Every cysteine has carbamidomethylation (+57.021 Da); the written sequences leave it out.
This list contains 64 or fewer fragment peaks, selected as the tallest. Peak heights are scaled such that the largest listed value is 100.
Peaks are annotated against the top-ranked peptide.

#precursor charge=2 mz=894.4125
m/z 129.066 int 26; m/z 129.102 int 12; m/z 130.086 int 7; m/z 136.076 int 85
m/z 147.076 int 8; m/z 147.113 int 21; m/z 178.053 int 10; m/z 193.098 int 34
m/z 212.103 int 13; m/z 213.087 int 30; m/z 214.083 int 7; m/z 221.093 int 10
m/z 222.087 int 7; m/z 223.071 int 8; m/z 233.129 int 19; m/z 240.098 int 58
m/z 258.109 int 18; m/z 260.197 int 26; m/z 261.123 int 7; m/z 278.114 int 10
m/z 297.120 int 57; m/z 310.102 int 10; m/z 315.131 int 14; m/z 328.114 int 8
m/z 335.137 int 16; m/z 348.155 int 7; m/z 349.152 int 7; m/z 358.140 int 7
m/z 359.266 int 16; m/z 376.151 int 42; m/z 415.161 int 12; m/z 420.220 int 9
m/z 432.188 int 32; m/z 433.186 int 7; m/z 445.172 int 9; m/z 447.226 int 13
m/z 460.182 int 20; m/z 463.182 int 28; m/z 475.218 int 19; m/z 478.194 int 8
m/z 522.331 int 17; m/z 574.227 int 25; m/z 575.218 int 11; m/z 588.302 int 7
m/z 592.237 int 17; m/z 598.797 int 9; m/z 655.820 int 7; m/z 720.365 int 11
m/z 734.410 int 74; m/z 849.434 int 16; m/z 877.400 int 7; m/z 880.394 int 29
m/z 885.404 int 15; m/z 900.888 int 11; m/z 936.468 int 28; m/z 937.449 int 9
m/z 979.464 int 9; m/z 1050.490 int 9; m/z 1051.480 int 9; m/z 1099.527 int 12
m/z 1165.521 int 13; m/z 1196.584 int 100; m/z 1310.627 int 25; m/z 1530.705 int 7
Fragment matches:
147.113,y(1)+ +K
260.197,y(2)+ +L
359.266,y(3)+ +V
522.331,y(4)+ +Y
734.410,y(6)+ +PD
849.434,y(7)+ +D
936.468,y(8)+ +S
1099.527,y(9)+ +Y
1196.584,y(10)+ +P
598.797,y(10)++
1310.627,y(11)+ +N
655.820,y(11)++
1530.705,y(13)+ +GY
258.109,b(2)+ +EQ
315.131,b(3)+ +G
478.194,b(4)+ +Y
592.237,b(5)+ +N
129.102,y(1)-H2O+
130.086,y(1)-NH3+
240.098,b(2)-H2O+
297.120,b(3)-H2O+
460.182,b(4)-H2O+
574.227,b(5)-H2O+
885.404,parent-H2O++
193.098,GY-CO internal
212.103,NP internal
213.087,DP internal
221.093,GY internal
233.129,PY-CO internal
261.123,PY internal
278.114,YN internal
328.114,DPD internal
335.137,GYN internal
348.155,PYS internal
349.152,QGY internal
376.151,PDY internal
432.188,GYNP internal
463.182,PYSD internal
475.218,PDYV internal
588.302,PDYVL internal
136.076,imm. Y
Sequences that fit:
#1 EQGYNPYSDPDYVLK (very high)
Precursor error: +3.0 ppm
Source protein: Calcium-binding protein G (cbpG, Q54QT8)
Position in protein: 123-137
Residues the ladder does not order: E1-Q2, P10-D11
Probably mixed in: AGYRDGFGASGSCEVDAVCATQSGTR (3+), giving b(2)+ 129.066, y(4)+ 420.220, y(7)+ 720.365, y(8)+ 880.394, y(9)+ 979.464, y(11)+ 1165.521

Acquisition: Sample organism: Dictyostelium discoideum. O-fucosylated proteins of Dictyostelium discoideum slugs were captured by immunoprecipitation with anti-O-Ser-fucose antibodies. Wild-type AX3 was compared with a spy knockout lacking the O-fucosyltransferase, using three biological replicates with three technical replicates each. Sample conditions: strain: AX3; genotype: wild type; treatment: immunoprecipitation with anti-O-Ser-fucose antibody; extract: anti-FOS immunoprecipitate. The protein sample was treated with trypsin for digestion. These are HCD spectra acquired on Q Exactive Plus.